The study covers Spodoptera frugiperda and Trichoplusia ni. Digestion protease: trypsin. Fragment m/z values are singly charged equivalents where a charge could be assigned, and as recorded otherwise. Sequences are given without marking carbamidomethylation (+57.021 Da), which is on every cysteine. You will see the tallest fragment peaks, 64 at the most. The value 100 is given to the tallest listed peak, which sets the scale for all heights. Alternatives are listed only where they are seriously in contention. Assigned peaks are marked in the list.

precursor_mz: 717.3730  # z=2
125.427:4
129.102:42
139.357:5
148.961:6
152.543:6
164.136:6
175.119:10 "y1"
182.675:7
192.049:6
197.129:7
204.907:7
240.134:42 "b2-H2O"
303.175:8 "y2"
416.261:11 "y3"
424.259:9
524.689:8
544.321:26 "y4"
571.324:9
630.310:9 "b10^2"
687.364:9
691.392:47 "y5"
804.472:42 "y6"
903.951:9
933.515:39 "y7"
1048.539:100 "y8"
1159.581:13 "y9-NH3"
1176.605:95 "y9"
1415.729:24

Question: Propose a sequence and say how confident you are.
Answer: EKQDELFQLQR (very strong, 99%)

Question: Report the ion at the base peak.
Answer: At m/z 1048.539: y8, corresponding to the last 8 residues (DELFQLQR), charge 1+.